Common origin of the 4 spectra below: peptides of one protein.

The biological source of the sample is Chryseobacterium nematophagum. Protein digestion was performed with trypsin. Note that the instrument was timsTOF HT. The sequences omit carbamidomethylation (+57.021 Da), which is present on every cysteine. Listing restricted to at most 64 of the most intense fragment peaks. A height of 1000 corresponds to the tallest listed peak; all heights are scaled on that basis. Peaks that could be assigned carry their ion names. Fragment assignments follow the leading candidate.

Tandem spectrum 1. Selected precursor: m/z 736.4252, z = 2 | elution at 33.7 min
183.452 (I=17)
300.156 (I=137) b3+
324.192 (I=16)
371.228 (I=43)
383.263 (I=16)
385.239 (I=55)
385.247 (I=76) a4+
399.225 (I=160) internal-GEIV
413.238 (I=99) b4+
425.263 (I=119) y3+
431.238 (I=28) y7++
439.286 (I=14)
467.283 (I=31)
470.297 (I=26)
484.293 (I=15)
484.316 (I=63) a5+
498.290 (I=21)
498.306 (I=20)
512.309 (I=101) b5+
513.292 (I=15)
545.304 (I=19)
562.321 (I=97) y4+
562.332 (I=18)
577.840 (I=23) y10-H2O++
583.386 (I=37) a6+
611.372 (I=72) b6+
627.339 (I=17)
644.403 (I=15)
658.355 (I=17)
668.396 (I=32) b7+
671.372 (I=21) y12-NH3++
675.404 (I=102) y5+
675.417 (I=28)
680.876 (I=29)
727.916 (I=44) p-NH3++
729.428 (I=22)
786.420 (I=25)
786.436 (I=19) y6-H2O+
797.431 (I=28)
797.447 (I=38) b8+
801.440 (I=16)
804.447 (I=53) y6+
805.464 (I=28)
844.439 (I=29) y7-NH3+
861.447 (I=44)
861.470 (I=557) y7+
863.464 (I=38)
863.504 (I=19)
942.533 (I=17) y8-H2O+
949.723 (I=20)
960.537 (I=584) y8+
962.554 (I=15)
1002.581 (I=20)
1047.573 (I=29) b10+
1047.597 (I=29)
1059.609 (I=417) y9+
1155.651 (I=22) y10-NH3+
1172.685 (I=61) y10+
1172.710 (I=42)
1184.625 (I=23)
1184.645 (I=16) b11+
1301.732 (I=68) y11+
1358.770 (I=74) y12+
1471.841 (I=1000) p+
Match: IGEIVVGEIHHIR - very high

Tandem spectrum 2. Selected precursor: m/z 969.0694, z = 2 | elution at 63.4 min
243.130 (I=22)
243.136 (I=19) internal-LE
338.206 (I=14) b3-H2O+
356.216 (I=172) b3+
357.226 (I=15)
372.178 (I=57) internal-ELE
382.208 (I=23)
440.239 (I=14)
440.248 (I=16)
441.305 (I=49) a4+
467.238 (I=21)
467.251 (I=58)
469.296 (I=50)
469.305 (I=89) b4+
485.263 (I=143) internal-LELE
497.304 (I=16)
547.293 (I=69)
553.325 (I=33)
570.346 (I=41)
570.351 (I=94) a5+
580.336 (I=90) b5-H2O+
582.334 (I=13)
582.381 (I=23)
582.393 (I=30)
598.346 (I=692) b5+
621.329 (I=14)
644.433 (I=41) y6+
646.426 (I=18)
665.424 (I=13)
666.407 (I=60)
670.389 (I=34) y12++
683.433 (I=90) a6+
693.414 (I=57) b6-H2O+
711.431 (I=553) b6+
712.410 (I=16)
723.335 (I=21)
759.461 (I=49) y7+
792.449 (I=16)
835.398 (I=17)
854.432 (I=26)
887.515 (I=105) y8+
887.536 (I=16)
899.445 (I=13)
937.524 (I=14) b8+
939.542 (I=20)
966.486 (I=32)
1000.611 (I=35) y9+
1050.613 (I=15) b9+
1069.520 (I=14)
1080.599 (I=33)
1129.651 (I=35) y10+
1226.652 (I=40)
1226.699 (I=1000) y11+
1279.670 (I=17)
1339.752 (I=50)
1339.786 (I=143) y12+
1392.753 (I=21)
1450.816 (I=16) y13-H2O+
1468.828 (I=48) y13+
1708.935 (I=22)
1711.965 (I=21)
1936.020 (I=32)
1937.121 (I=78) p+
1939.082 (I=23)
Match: LLELEIPEIQDGTIILK - very high

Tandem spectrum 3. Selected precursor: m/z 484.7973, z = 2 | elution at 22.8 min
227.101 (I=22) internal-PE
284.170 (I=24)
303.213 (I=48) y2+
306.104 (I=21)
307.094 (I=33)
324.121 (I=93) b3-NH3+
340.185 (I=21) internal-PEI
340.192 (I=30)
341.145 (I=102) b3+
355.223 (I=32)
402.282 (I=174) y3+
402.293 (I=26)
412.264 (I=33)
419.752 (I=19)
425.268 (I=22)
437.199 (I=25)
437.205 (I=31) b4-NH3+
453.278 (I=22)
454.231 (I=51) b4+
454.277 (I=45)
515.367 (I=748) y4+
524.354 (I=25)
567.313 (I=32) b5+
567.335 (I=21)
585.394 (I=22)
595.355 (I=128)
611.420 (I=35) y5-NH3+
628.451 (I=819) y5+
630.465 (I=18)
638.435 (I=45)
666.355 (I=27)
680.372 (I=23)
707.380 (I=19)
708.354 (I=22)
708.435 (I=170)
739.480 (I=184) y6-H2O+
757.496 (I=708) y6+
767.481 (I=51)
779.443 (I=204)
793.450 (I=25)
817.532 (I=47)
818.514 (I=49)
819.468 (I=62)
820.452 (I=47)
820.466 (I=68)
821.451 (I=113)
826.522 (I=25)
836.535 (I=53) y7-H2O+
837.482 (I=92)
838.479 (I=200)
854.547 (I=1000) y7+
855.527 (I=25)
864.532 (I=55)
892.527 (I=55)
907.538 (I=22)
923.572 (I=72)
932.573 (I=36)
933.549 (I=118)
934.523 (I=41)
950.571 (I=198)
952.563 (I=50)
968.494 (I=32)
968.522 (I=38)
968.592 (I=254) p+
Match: NPEILVKR - very high

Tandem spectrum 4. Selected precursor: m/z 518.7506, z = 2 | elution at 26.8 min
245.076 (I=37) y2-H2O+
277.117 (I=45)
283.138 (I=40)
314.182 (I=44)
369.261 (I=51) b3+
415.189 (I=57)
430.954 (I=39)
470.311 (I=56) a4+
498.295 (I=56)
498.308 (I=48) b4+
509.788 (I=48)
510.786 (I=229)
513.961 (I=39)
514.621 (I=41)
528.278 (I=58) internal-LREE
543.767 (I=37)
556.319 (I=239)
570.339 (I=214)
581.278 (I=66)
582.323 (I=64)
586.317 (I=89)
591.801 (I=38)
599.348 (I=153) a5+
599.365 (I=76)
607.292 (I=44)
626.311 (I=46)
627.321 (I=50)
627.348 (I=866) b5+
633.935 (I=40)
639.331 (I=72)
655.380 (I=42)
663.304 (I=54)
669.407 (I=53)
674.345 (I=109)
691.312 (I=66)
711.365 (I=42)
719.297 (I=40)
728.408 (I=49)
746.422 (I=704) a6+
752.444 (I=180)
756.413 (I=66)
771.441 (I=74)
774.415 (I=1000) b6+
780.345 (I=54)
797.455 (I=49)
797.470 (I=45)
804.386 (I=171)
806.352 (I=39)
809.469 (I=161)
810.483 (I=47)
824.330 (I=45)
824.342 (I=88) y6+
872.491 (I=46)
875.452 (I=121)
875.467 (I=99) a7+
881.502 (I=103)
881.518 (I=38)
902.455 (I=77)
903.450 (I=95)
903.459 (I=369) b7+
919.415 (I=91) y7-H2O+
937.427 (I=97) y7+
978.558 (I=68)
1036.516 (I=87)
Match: VLREEFED - very high

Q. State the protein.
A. Transcription termination/antitermination protein NusA (nusA, A0A3M7LHM1).

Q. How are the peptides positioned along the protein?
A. IGEIVVGEIHHIR (137-149), LLELEIPEIQDGTIILK (211-227), NPEILVKR (282-289), VLREEFED (404-411).

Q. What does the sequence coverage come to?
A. Out of 411 residues, 46; that is 11%.